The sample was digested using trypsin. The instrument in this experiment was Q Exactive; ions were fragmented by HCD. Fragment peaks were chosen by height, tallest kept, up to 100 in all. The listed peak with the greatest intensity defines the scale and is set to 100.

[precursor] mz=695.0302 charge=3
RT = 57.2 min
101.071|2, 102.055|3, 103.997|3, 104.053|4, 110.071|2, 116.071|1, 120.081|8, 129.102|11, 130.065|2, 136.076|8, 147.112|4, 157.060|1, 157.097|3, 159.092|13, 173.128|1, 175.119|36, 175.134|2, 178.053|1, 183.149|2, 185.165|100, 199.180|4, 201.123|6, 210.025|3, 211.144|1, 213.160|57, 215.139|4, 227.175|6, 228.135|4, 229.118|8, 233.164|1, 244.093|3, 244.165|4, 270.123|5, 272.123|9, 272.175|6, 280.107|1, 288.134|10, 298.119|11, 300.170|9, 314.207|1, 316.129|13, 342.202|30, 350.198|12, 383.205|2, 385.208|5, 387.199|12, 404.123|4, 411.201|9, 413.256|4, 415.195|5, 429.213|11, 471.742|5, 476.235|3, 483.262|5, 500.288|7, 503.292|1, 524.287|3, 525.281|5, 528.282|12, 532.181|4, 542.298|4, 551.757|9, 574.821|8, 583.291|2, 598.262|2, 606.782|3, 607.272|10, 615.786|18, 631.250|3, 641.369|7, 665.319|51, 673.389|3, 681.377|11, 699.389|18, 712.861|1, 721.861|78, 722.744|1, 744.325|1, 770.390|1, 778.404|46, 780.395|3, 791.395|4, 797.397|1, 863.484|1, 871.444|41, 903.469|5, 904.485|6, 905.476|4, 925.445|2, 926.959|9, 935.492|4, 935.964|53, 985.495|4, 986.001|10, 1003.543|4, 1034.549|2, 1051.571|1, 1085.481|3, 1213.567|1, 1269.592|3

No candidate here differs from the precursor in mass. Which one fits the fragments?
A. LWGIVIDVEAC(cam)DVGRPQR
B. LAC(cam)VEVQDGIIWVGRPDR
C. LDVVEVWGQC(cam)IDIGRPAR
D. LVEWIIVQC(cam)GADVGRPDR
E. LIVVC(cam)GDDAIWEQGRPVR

D

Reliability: 0.99
Fragment matches: 175.119 -> y1+; 387.199 -> y3+; 699.389 -> y6+; 350.198 -> y6++; 471.742 -> y9++; 551.757 -> y10++; 615.786 -> y11++; 665.319 -> y12++; 721.861 -> y13++; 778.404 -> y14++; 871.444 -> y15++; 935.964 -> y16++; 985.495 -> y17++; 213.160 -> b2+; 342.202 -> b3+; 528.282 -> b4+; 641.369 -> b5+; 583.291 -> y5-NH3+; 681.377 -> y6-H2O+; 797.397 -> y7-NH3+; 925.445 -> y9-NH3+; 1085.481 -> y10-NH3+; 606.782 -> y11-H2O++; 607.272 -> y11-NH3++; 712.861 -> y13-H2O++; 926.959 -> y16-H2O++; 185.165 -> a2+; 314.207 -> a3+; 500.288 -> a4+; 129.102 -> int VG-CO; 157.097 -> int VG; 199.180 -> int II-CO; 201.123 -> int VE-CO; 227.175 -> int II; 228.135 -> int VQ; 229.118 -> int VE; 244.093 -> int GAD; 272.123 -> int DVG; 272.175 -> int WI-CO; 288.134 -> int EW-CO; 298.119 -> int EW-H2O; 300.170 -> int WI; 316.129 -> int EW; 404.123 -> int C(cam)GAD; 411.201 -> int EWI-H2O; 413.256 -> int WII; 415.195 -> int VEW; 429.213 -> int EWI; 542.298 -> int EWII; 101.071 -> imm. Q; 102.055 -> imm. E; 159.092 -> imm. W; 986.001 -> y17++ isotope